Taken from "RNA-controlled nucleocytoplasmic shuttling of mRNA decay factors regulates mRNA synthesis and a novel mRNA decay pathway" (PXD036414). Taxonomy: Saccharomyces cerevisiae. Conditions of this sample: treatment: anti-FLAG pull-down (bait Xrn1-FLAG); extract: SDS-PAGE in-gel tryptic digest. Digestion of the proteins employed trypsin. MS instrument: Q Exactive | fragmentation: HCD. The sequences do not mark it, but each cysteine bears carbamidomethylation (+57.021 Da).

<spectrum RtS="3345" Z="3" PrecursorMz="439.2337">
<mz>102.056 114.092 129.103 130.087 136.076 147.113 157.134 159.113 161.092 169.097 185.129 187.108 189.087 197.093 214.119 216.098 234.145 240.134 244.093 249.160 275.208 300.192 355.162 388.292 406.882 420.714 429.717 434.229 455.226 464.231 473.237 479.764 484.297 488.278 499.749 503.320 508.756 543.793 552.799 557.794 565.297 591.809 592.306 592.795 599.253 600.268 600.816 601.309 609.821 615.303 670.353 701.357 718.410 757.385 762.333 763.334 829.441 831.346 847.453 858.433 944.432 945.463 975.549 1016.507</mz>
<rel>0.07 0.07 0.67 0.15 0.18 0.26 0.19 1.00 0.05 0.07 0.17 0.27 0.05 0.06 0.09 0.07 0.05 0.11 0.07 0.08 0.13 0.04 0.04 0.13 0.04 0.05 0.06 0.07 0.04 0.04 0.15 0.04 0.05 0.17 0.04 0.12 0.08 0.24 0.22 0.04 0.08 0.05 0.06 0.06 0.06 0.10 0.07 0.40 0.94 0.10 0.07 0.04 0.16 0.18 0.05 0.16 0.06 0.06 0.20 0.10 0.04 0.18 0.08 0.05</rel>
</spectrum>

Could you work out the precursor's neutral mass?
The neutral mass is 1314.679 Da, from (m/z − 1.00728) × 3.

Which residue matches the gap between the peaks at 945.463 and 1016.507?
The spacing of 71.044 matches alanine (A), whose residue mass is 71.037.

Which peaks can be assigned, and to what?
{"a2": 159.113, "y1-H2O": 129.103, "b2": 187.108, "y1": 147.113, "y7": 757.385, "y9": 945.463, "y1-NH3": 130.087, "y9 2+": 473.237, "y8": 858.433, "y11 2+": 565.297, "y10 2+": 508.756, "b2-H2O": 169.097, "y6": 670.353, "y8 2+": 429.717, "y10": 1016.507, "y8-H2O 2+": 420.714, "y9-H2O 2+": 464.231, "b3": 300.192, "y10-H2O 2+": 499.749}

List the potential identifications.
1) SVLASTSADHTVK | 99%

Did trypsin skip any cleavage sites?
It has none.

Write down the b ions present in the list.
b2 and b3.

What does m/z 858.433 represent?
The signal at m/z 858.433 is annotated y8: the last 8 residues (TSADHTVK), charge 1+.